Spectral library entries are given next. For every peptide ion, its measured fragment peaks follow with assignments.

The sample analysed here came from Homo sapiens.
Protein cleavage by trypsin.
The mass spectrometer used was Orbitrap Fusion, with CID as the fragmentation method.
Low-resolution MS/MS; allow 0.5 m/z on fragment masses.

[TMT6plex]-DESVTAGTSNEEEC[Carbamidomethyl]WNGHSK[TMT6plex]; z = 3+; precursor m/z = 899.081
376.3 13 y(1)
463.3 31 y(2)
550.7 7
559.5 15 y(7)²⁺
561.3 8 b(3)
600.5 17 y(3)
657.3 29 y(4)
660.6 38 b(11)²⁺
688.4 7 y(9)²⁺
743.4 8 b(5)-H2O
753.0 7 y(10)²⁺
754.3 7 y(5)-NH3
761.3 20 b(5)
771.3 27 y(5)
772.4 7 y(5) iso1
773.3 7
809.8 7 y(11)²⁺
814.2 13
832.3 20 b(6)
833.4 7 b(6) iso1
834.8 7
844.7 14
846.4 9
850.0 8
853.3 10 y(12)²⁺
858.3 11
861.0 8 b(14)-H2O²⁺
862.9 20
863.9 11
866.9 100
868.9 7
871.3 8 b(7)-H2O
872.0 9
877.3 30
878.4 9
880.3 7
881.2 17
882.3 10
883.3 12
887.2 51
889.0 6
889.9 14
932.4 13 y(14)²⁺
940.3 8
957.2 12
958.2 8
967.8 9 y(15)²⁺
990.2 14
1018.3 8 y(16)²⁺
1059.4 7
1077.2 8
1092.4 30
1094.4 7
1102.5 11 y(18)-H2O²⁺
1117.0 30 b(18)²⁺
1160.5 18 b(19)²⁺
1246.2 8
1260.6 7
1261.6 7
1269.2 9
1271.0 7
1320.5 8 b(11)
1449.6 11 b(12)
1578.7 11 b(13)
Posterior probability: 99%

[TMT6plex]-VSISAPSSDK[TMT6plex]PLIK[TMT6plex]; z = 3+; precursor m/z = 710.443
230.2 4
329.3 2
376.4 5
377.4 4
416.4 2
433.4 3
464.3 4
473.4 3
489.4 2 y(2)
529.1 32 b(3)
581.0 2
583.4 7
586.3 2
593.3 8
600.4 2
602.5 2 y(3)
603.6 2
611.3 100
612.5 5
616.3 3 b(4)
656.9 3
658.1 4
666.2 2
669.3 3 b(5)-H2O
672.5 2
675.1 10
677.3 3
678.6 8
679.9 2
681.4 2
682.4 37 y(4)-NH3
684.4 5
686.0 3
687.3 6 b(5)
689.2 14
692.6 7
694.6 6
695.8 12
698.0 4
699.3 11 y(4)
700.4 2 y(4) iso1
701.4 6
721.9 5 y(9)²⁺
745.6 3
757.6 4
801.0 7 y(11)²⁺
820.5 2
848.9 3
849.7 3
857.6 3 y(12)²⁺
877.7 4
892.5 2
900.6 5
901.3 4
902.3 2
950.1 2
950.8 2
977.3 2
979.0 2
986.3 15
987.3 4
988.1 6
1073.2 7
1074.1 4
Posterior probability: 99%

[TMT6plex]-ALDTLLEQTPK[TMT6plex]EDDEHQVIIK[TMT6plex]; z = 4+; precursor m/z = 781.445
376.4 18 y(1)
377.4 6 y(1) iso1
484.1 4
489.5 28 y(2)
490.6 5 y(2) iso1
529.4 7 b(3)
530.9 5
540.1 6
548.8 8
586.7 4
602.6 42 y(3)
603.7 8 y(3) iso1
606.1 6 y(8)²⁺
608.0 7
654.9 4
670.9 5
701.5 34 y(4)
702.8 13
707.9 6
735.9 4
743.2 14
744.6 5
756.0 6
757.2 12
760.8 100
765.6 21 b(16)³⁺
771.1 9
794.0 4
799.2 16
802.4 13
804.2 6
808.4 100 b(17)³⁺
812.5 5
826.5 9
829.4 14 y(5)
830.5 5 y(5) iso1
832.0 14 y(17)³⁺
835.6 13
841.5 81 b(18)³⁺
856.5 8 b(6)
857.8 4
865.9 10 y(18)³⁺
867.3 4
869.8 6
879.1 44 b(19)³⁺
883.6 12
899.7 7 b(12)²⁺
916.8 13 b(20)³⁺
940.1 4
955.2 19 y(12)²⁺
956.6 6
957.2 8 b(13)²⁺
958.1 4
983.7 10
985.3 7
989.7 17
1005.7 5
1014.2 29
1015.1 47
1070.0 7
1079.3 25 b(15)²⁺
1134.2 7 y(15)²⁺
1147.1 4
1148.0 12 b(16)²⁺
Posterior probability: 99%

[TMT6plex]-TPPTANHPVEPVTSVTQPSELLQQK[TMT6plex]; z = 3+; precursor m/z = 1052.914
474.8 6 b(7)²⁺
572.9 11 b(9)²⁺
586.5 7 y(8)²⁺
623.7 8
632.5 9
637.6 36 b(10)²⁺
735.7 18 b(12)²⁺
745.4 11 y(4)
777.0 16
811.5 29
820.8 13
829.7 12 b(14)²⁺
858.4 7 y(5)
869.6 21
870.4 50 b(15)-NH3²⁺ or b(15)-H2O²⁺
879.1 15 b(15)²⁺
920.5 33 b(16)-H2O²⁺
921.4 10
929.5 31 b(16)²⁺
938.2 8
943.0 11 y(24)³⁺ or y(15)²⁺
948.2 33 b(7)
949.3 17 b(7) iso1
984.7 51 b(17)-H2O²⁺ or b(17)-NH3²⁺
993.1 27
993.9 67 b(17)²⁺
995.9 7
1011.6 7
1012.8 7
1017.5 22
1020.9 11
1022.0 7
1025.7 7
1031.5 12
1035.2 15
1037.6 7
1105.3 19 y(18)²⁺
1150.1 9 b(20)²⁺
1171.4 100 y(8)
1172.3 61 y(8) iso1
1173.4 20
1206.8 13 b(21)²⁺
1262.8 8 b(22)²⁺
1263.7 8
1273.4 16 b(10)
1274.4 13 b(10) iso1
1282.5 9 y(9)-NH3
1299.5 12 y(9)
1300.5 9 y(9) iso1
1327.4 12 b(23)²⁺
1391.7 12 b(24)²⁺
1400.7 36 y(10)
1401.6 27 y(10) iso1
1402.6 7
1414.0 22 y(24)²⁺
1414.8 10
1500.8 9
1501.9 6
1587.0 7
1587.9 8
1687.9 6 y(13)
1688.9 9
1883.4 10
1884.4 13
Posterior probability: 99%